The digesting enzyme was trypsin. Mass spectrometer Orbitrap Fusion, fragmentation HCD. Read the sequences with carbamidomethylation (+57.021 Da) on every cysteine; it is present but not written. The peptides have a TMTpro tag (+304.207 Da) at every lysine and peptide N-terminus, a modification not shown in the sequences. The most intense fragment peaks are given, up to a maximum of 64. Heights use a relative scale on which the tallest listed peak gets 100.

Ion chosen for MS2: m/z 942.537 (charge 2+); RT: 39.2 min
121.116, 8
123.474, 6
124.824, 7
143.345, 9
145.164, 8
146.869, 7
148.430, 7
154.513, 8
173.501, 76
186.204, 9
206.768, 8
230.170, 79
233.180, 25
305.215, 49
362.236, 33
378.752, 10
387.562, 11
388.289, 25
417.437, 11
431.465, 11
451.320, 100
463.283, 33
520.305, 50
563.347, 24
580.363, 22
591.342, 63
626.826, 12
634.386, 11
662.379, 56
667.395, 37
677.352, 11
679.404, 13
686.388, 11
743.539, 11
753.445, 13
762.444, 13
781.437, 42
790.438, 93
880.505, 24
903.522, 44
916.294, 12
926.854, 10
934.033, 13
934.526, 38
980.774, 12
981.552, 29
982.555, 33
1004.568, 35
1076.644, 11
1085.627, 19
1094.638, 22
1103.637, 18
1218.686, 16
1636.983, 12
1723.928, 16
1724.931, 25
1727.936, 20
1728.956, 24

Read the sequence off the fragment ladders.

The 2+ precursor ion, m/z 942.537, has neutral mass 1883.059 Da.

Series: y; read from: C-terminus; start: water plus a proton (19.018):
y1 451.320: +432.302 = K(+304.21)
y2 580.363: +129.043 = E
y3 667.395: +87.032 = S
y4 781.437: +114.042 = N
y5 880.505: +99.068 = V
y6 981.552: +101.047 = T
y7 1094.638: +113.086 = L/I
Between the last y ion and the whole peptide (MH+): 789.43 = unidentified residues

The b series goes from the N-terminus, and its starting value is a proton (1.007):
b1 362.236: +361.229 = G with the terminal +304.21
b2 463.283: +101.047 = T
b3 520.305: +57.022 = G
b4 591.342: +71.037 = A
b5 662.379: +71.037 = A
b6 790.438: +128.059 = Q
b7 903.522: +113.084 = L/I
b8 1004.568: +101.046 = T
b9 1103.637: +99.069 = V

Assigned peptide GTGAAQLTVNSEK, theoretical mass 1883.061 Da. Caveat: nothing in these steps tells L from I.

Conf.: very strong, 99%
Explained peaks: 305.215 [cleaved tag], 362.236 [b1], 451.320 [y1], 463.283 [b2], 520.305 [b3], 563.347 [a4], 580.363 [y2], 591.342 [b4], 634.386 [a5], 662.379 [b5], 667.395 [y3], 762.444 [a6], 781.437 [y4], 790.438 [b6], 880.505 [y5], 903.522 [b7], 981.552 [y6], 982.555 [y6 iso1], 1004.568 [b8], 1085.627 [b9-H2O], 1094.638 [y7], 1103.637 [b9]